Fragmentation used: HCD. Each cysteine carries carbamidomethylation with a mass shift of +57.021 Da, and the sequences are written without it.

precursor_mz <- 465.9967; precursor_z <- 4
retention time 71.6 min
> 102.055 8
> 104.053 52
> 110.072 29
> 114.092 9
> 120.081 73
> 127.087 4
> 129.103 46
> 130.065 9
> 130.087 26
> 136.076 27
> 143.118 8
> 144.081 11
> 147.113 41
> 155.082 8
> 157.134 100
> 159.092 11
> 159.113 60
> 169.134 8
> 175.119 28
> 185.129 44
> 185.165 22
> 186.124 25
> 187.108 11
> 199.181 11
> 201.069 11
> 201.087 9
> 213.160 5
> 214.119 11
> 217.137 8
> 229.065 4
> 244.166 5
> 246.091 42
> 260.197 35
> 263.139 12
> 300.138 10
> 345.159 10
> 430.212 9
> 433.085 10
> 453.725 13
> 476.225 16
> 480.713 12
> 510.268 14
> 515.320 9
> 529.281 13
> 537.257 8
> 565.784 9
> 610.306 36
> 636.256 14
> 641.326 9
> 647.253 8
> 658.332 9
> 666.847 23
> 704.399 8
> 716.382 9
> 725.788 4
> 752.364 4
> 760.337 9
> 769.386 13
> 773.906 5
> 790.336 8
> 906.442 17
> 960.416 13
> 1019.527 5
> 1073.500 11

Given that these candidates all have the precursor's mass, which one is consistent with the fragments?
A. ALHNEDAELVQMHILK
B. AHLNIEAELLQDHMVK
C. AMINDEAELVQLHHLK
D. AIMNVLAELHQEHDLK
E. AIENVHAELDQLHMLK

D, namely AIMNVLAELHQEHDLK. How many b and y ions match? 3 for A, 1 for B, 4 for C, 14 for D and 3 for E.

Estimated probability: 99%
Ion assignments:
- 102.055: Imm-E
- 104.053: Imm-M
- 110.072: Imm-H
- 129.103: y1-H2O+
- 130.087: y1-NH3+
- 147.113: y1+
- 157.134: a2+
- 185.129: b2+
- 185.165: VL-CO internal
- 186.124: NV-CO internal
- 201.087: AE internal
- 213.160: VL internal
- 214.119: NV internal
- 246.091: MN internal
- 260.197: y2+
- 345.159: MNV internal
- 430.212: b4+
- 453.725: y7++
- 510.268: y8++
- 529.281: b5+
- 565.784: y9-H2O++
- 610.306: y10++
- 641.326: y5+
- 658.332: y11-NH3++
- 666.847: y11++
- 716.382: y12++
- 752.364: y6-NH3+
- 769.386: y6+
- 906.442: y7+
- 1019.527: y8+